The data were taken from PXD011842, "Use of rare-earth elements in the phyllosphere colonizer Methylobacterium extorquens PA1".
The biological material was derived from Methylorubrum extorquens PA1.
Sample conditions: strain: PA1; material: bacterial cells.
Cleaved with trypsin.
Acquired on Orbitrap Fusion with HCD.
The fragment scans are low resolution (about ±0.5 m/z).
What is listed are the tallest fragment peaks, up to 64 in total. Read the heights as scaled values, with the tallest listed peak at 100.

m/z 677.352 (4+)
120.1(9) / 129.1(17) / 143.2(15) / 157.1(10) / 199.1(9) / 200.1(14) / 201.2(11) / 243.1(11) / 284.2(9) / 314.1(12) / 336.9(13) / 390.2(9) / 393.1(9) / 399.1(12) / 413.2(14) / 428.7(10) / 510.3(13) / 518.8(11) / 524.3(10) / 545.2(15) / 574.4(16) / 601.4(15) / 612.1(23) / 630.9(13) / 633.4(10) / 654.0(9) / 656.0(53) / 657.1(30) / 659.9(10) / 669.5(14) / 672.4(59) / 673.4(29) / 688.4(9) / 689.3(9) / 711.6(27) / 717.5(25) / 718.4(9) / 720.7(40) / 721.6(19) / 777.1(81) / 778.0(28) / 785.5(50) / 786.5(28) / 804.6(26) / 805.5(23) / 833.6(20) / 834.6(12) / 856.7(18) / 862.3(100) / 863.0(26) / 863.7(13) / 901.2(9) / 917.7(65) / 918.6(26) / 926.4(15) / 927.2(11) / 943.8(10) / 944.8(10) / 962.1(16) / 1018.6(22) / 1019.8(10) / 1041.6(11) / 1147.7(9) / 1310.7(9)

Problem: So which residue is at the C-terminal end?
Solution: The residue is lysine (K).

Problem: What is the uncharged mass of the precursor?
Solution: 2705.379 Da, obtained as 4 × (m/z − 1.00728).

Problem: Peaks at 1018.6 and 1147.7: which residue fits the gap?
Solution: Here the gap is 129.1, a match for glutamate (E) with its residue mass of 129.0.

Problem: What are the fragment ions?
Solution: 717.5 is y6; 804.6 is y7; 917.7 is y8; 1018.6 is y9; 1147.7 is y10; 574.4 is y10++; 1310.7 is y11; 656.0 is y11++; 720.7 is y12++; 777.1 is y13++; 833.6 is y14++; 862.3 is y15++; 926.4 is y16++; 601.4 is b5; 672.4 is b6; 336.9 is b6++; 785.5 is b7; 1041.6 is b10; 711.6 is y12-H2O++; 673.4 is b6 isotope; 718.4 is y6 isotope; 918.6 is y8 isotope; 1019.8 is y9 isotope

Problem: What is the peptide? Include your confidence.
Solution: {"KDDLEALAQGLLEYETLSGDEIRK": "99%"}

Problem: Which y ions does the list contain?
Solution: y6, y7, y8, y9, y10, y11, y12, y13, y14, y15 and y16.

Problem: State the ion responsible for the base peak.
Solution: m/z 862.3 represents y15++, namely the last 15 residues (GLLEYETLSGDEIRK), charge 2+.

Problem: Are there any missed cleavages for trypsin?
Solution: Yes, 2: after K1 and R23.